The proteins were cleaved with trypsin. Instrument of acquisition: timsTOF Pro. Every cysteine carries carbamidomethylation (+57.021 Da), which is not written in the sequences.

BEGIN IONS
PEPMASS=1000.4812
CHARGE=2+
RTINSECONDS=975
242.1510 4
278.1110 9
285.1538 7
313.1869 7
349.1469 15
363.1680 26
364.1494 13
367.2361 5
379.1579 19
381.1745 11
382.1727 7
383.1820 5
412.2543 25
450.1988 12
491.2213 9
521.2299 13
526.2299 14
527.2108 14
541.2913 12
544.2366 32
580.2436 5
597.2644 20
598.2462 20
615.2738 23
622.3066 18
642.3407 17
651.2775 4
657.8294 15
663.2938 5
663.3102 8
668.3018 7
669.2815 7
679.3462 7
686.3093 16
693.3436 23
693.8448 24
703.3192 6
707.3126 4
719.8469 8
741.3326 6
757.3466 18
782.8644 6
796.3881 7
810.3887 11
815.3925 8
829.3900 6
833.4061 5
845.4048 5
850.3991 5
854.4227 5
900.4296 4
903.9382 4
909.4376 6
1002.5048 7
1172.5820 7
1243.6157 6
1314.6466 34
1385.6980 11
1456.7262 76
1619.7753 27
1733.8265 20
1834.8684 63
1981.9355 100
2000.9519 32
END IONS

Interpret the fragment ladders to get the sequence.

A precursor at m/z 1000.4812 with charge 2+ means a neutral mass of 1998.948 Da.

Starting from water plus a proton (19.018), the y series reads from the C-terminus:
y 381.1745: +362.1567 = residues not identified by this step
y 544.2366: +163.0621 = Y
y 615.2738: +71.0372 = A
y 686.3093: +71.0355 = A
y 757.3466: +71.0373 = A
MH+ minus the last y ion: 1242.61 = residues not identified by this step

From the N-terminus, the b series, with one proton (1.007) as its origin:
b 242.1510: +241.1437 = a mass that would fit L/I + Q
b 313.1869: +71.0359 = A
b 412.2543: +99.0674 = V
b 541.2913: +129.0370 = E
b 642.3407: +101.0494 = T
b 1172.5820: +530.2413 = residues not identified by this step
b 1243.6157: +71.0337 = A
b 1314.6466: +71.0309 = A
b 1385.6980: +71.0514 = A
b 1456.7262: +71.0282 = A
b 1619.7753: +163.0491 = Y
b 1733.8265: +114.0512 = N
b 1834.8684: +101.0419 = T
What remains between the final b ion and the whole peptide (MH+, less water)? 147.08 = F

Result: <241.1437>AVET<530.2413>AAAAYNTF, incomplete where a mass is shown.

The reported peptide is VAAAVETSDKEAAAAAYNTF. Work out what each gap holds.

241.1437: VAA, 241.143 by calculation
530.2413: SDKEA, 530.234 by calculation
Total: 1998.953 Da calculated, 1998.948 Da from the precursor.

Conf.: confident
Identified fragments: 1456.7262: b16; 1834.8684: b19; 1314.6466: b14; 544.2366: y4; 1619.7753: b17; 363.1680: y3-H2O; 412.2543: b5; 693.8448: b15^2 M+1; 693.3436: b15^2; 615.2738: y5; 1733.8265: b18; 597.2644: y5-H2O; 598.2462: y5-NH3; 379.1579: internal YNT; 622.3066: b13^2; 757.3466: y7; 642.3407: b7; 686.3093: y6; 657.8294: b14^2; 349.1469: internal AYN; 527.2108: y4-NH3; 526.2299: y4-H2O; 364.1494: y3-NH3; 450.1988: internal AYNT; 541.2913: b6; 1385.6980: b15; 810.3887: b17^2; 381.1745: y3; 278.1110: internal YN; 719.8469: b16-H2O^2; 668.3018: y6-H2O; 1172.5820: b12; 285.1538: internal AAAA; 669.2815: y6-NH3; 313.1869: b4; 909.4376: b19-NH3^2; 1243.6157: b13; 242.1510: b3